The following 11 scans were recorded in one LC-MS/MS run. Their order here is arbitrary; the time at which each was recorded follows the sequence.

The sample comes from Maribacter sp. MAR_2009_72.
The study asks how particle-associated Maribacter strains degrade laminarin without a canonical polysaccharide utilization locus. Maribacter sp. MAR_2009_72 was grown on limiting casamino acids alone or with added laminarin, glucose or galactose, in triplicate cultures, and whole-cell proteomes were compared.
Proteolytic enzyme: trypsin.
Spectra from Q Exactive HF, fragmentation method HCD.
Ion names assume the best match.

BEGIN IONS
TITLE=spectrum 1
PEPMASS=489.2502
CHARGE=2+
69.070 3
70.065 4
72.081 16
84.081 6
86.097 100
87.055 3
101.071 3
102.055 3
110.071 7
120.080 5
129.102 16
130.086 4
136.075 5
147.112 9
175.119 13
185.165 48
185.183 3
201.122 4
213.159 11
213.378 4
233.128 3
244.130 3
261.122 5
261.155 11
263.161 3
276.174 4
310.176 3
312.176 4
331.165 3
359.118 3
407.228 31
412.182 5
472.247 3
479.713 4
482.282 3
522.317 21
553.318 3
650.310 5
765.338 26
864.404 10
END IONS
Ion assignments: [(86.097, "Imm-L/I"), (185.165, "a2"), (407.228, "y3"), (765.338, "y6"), (129.102, "y1-H2O"), (72.081, "Imm-V"), (213.159, "b2"), (864.404, "y7"), (147.112, "y1"), (84.081, "Imm-K-NH3"), (136.075, "Imm-Y"), (650.310, "y5"), (261.122, "internal PY"), (70.065, "Imm-P"), (130.086, "y1-NH3"), (359.118, "internal DQD"), (101.071, "Imm-Q"), (233.128, "internal PY-CO"), (310.176, "y2")]
Sequences that fit:
1) IVDQDPYK [99%]
Retention time: 24.5 min

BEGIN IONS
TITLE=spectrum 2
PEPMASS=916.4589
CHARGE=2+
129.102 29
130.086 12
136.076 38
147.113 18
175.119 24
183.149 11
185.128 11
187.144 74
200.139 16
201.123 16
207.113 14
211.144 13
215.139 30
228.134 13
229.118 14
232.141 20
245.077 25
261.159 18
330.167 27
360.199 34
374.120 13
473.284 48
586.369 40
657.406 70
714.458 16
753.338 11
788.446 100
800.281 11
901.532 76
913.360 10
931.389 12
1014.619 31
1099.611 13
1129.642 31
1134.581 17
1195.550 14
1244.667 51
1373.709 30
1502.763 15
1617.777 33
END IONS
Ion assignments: [(788.446, "y7"), (901.532, "y8"), (187.144, "a2"), (657.406, "y6"), (1244.667, "y11"), (473.284, "y4"), (586.369, "y5"), (360.199, "y3"), (1617.777, "y14"), (1014.619, "y9"), (1129.642, "y10"), (215.139, "b2"), (1373.709, "y12"), (330.167, "b3"), (245.077, "internal DE"), (175.119, "y1"), (232.141, "y2"), (201.123, "internal LD-CO"), (1502.763, "y13"), (229.118, "internal LD"), (374.120, "internal DEE"), (931.389, "b8"), (185.128, "internal AL")]
Sequences that fit:
1) TLDEEDDLLMALIQGR [99%]
Retention time: 81.9 min

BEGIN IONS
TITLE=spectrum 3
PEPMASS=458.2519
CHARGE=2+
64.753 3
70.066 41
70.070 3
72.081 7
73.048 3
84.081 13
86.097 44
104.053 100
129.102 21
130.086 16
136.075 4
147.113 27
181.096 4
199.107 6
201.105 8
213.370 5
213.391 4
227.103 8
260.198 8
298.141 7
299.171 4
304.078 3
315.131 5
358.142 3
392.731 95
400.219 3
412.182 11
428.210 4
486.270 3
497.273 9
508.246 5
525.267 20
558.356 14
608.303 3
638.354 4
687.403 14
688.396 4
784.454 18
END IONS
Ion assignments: [(104.053, "Imm-M"), (392.731, "y7++"), (86.097, "Imm-L/I"), (70.066, "Imm-P"), (147.113, "y1"), (129.102, "y1-H2O"), (525.267, "internal PEANI"), (784.454, "y7"), (130.086, "y1-NH3"), (687.403, "y6"), (558.356, "y5"), (84.081, "Imm-K-NH3"), (412.182, "internal PEAN"), (201.105, "a2"), (260.198, "y2"), (227.103, "internal PE"), (298.141, "internal PEA"), (199.107, "internal PE-CO"), (315.131, "internal EAN"), (299.171, "internal ANI"), (638.354, "internal PEANII"), (358.142, "b3")]
Sequences that fit:
1) MPEANIIK [98%]
Retention time: 33.1 min

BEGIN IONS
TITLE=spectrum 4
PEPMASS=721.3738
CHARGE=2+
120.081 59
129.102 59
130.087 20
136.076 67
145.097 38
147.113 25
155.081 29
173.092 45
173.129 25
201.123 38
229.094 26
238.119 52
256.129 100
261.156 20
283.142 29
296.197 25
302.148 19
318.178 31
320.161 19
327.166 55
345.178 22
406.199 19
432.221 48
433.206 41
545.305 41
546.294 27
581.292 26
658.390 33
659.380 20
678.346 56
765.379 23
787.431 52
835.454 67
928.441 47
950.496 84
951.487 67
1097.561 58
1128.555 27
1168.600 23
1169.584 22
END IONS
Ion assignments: [(256.129, "b3-H2O"), (950.496, "y8"), (136.076, "Imm-Y"), (120.081, "Imm-F"), (129.102, "y1-H2O"), (1097.561, "y9"), (327.166, "b4-H2O"), (787.431, "y7"), (432.221, "y4"), (173.092, "b2"), (545.305, "y5"), (145.097, "a2"), (658.390, "y6"), (318.178, "y3"), (155.081, "b2-H2O"), (147.113, "y1"), (1168.600, "y10"), (345.178, "b4"), (261.156, "y2"), (130.087, "y1-NH3"), (406.199, "internal YEI"), (302.148, "internal TAF-H2O"), (320.161, "internal TAF")]
Sequences that fit:
1) ATTAFYEIINGNK [90%]
Retention time: 56.2 min

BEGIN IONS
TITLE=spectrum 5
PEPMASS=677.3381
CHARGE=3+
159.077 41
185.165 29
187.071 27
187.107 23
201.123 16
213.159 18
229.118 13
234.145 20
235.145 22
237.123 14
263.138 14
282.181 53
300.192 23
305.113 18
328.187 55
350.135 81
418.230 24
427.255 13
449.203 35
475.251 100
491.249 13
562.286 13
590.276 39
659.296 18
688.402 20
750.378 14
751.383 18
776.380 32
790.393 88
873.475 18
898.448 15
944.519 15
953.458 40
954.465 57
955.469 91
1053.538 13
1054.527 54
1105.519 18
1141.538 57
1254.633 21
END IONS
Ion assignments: [(475.251, "y5"), (790.393, "y8"), (350.135, "b3"), (1141.538, "y11"), (328.187, "internal VLD"), (159.077, "a2"), (953.458, "y9"), (590.276, "y6"), (449.203, "b4"), (776.380, "b7"), (185.165, "internal VL-CO"), (187.071, "b2"), (418.230, "y4"), (235.145, "internal YV-CO"), (1254.633, "y12"), (234.145, "y2"), (213.159, "internal VL"), (201.123, "internal IS"), (263.138, "internal YV"), (229.118, "internal LD"), (562.286, "b5"), (491.249, "internal YVLD"), (427.255, "internal VLDV")]
Sequences that fit:
1) DAYVLDVISTYLSDGPSSK [99%]
Another precursor seems to contribute: VSLVGFGSWSVSK (2+), giving b2 187.107, b3 300.192, y7 750.378, y9 954.465, y10 1053.538
Retention time: 83.3 min

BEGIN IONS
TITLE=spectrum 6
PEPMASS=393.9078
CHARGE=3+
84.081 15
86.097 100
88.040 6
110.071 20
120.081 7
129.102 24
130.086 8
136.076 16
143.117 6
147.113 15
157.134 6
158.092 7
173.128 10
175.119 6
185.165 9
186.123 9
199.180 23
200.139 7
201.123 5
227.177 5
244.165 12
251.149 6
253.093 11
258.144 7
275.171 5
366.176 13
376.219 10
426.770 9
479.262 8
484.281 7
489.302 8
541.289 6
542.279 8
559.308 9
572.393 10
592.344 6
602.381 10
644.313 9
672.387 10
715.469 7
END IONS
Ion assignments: [(86.097, "Imm-L/I"), (129.102, "y1-H2O"), (199.180, "internal LI-CO"), (110.071, "Imm-H"), (147.113, "y1"), (84.081, "Imm-K-NH3"), (366.176, "internal LDH"), (253.093, "internal DH"), (376.219, "y3"), (602.381, "y5"), (426.770, "y7++"), (185.165, "a2"), (130.086, "y1-NH3"), (489.302, "y4"), (479.262, "internal LDHL"), (258.144, "y2-NH3"), (715.469, "y6"), (484.281, "y8++"), (88.040, "Imm-D"), (251.149, "internal HL"), (275.171, "y2"), (227.177, "internal LI")]
Sequences that fit:
1) VLDHLIITQK [99%]
Retention time: 41.1 min

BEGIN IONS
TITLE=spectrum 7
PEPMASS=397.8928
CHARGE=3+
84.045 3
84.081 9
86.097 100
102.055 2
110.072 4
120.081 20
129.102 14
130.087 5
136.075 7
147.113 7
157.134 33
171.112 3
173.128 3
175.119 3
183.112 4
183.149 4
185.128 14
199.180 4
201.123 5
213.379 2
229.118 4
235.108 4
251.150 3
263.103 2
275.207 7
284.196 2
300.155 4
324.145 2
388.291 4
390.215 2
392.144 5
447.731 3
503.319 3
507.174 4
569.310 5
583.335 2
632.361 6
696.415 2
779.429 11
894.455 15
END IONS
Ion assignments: [(86.097, "Imm-L/I"), (157.134, "a2"), (120.081, "Imm-F"), (894.455, "y7"), (129.102, "y1-H2O"), (185.128, "b2"), (779.429, "y6"), (84.081, "Imm-K-NH3"), (275.207, "y2"), (147.113, "y1"), (632.361, "y5"), (130.087, "y1-NH3"), (201.123, "internal LD-CO"), (392.144, "internal DFE"), (229.118, "internal LD"), (507.174, "internal DFED"), (235.108, "internal DF-CO"), (300.155, "internal ALD"), (388.291, "y3"), (447.731, "y7++"), (503.319, "y4"), (84.045, "Imm-E-H2O"), (390.215, "y6++"), (263.103, "internal DF"), (102.055, "Imm-E")]
Sequences that fit:
1) IALDFEDIKK [99%]
Retention time: 48.3 min

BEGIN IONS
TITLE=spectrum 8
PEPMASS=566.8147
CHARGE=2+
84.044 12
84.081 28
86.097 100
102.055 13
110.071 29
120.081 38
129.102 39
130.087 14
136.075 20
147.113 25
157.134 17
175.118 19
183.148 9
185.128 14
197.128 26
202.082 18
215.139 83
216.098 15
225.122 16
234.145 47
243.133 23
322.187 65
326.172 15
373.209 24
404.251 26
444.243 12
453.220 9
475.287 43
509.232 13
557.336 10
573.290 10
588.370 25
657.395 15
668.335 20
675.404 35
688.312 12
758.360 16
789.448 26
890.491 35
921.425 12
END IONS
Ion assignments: [(86.097, "Imm-L/I"), (215.139, "a2"), (234.145, "y2"), (475.287, "y5"), (129.102, "y1-H2O"), (675.404, "y7"), (890.491, "y9"), (84.081, "Imm-K-NH3"), (404.251, "y4"), (789.448, "y8"), (588.370, "y6"), (147.113, "y1"), (243.133, "b2"), (202.082, "internal NS"), (157.134, "internal LA-CO"), (225.122, "b2-H2O"), (216.098, "internal TN"), (657.395, "y7-H2O"), (326.172, "b3-H2O"), (130.087, "y1-NH3"), (185.128, "internal LA"), (102.055, "a1"), (84.044, "Imm-E-H2O")]
Sequences that fit:
1) ELTNSLAGISK [99%]
Retention time: 40.5 min

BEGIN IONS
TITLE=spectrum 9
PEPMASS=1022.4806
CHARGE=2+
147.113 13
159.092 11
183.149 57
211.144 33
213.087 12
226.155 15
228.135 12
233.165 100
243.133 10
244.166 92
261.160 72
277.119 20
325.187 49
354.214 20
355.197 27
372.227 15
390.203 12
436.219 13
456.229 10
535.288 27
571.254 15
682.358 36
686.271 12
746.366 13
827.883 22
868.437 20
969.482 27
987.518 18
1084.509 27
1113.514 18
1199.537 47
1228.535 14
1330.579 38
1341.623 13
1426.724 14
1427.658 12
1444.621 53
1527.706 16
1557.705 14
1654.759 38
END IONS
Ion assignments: [(233.165, "a2"), (244.166, "y2"), (261.160, "b2"), (183.149, "internal PL-CO"), (1444.621, "y11"), (325.187, "internal PLN"), (1199.537, "y9"), (1654.759, "y13"), (1330.579, "y10"), (682.358, "y5"), (211.144, "internal PL"), (969.482, "y7"), (1084.509, "y8"), (355.197, "y3-NH3"), (535.288, "y4"), (827.883, "y13++"), (354.214, "y3-H2O"), (277.119, "internal FE"), (868.437, "y6"), (571.254, "internal PLNMD"), (372.227, "y3"), (226.155, "y2-H2O"), (1557.705, "y12"), (147.113, "y1"), (390.203, "b3"), (228.135, "internal LN"), (159.092, "Imm-W"), (456.229, "internal PLNM")]
Sequences that fit:
1) IFEPLNMDDTWFYQPK [99%]
Retention time: 79.0 min

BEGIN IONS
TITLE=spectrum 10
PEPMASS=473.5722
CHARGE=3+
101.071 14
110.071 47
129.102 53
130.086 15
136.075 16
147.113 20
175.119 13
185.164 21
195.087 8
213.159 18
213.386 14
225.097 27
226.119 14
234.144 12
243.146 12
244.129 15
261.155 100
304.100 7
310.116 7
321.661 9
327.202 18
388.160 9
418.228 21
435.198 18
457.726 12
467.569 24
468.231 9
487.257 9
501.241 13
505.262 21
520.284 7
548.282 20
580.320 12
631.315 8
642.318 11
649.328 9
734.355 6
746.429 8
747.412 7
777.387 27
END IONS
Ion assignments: [(129.102, "y1-H2O"), (110.071, "Imm-H"), (777.387, "b6"), (225.097, "internal HS"), (467.569, "parent-H2O+++"), (505.262, "y5"), (418.228, "y4"), (147.113, "y1"), (548.282, "b4"), (435.198, "b3"), (136.075, "Imm-Y"), (244.129, "y5-H2O++"), (130.086, "y1-NH3"), (101.071, "Imm-Q"), (501.241, "b8++"), (234.144, "y2"), (457.726, "b7++"), (642.318, "y6"), (321.661, "y6++"), (649.328, "b5"), (631.315, "b5-H2O"), (520.284, "a4")]
Sequences that fit:
1) RDYITQHSPSSK [99%]
Retention time: 15.6 min

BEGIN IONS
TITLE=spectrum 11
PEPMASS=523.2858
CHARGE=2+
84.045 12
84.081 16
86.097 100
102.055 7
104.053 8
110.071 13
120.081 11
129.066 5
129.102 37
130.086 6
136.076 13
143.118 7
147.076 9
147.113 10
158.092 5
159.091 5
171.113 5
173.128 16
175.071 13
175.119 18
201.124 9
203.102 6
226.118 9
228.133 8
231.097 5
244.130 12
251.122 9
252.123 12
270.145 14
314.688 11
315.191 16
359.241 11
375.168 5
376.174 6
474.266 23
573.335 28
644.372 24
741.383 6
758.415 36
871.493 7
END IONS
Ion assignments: [(86.097, "Imm-L/I"), (758.415, "y7"), (573.335, "y5"), (644.372, "y6"), (474.266, "y4"), (175.119, "y1"), (173.128, "internal SL-CO"), (270.145, "b3-H2O"), (175.071, "b2"), (359.241, "y3"), (147.076, "a2"), (201.124, "internal SL"), (228.133, "internal LN"), (143.118, "internal AV-CO"), (871.493, "y8"), (741.383, "y7-NH3"), (158.092, "y1-NH3"), (171.113, "internal AV")]
Sequences that fit:
1) SSLNAVDALR [99%]
Retention time: 39.2 min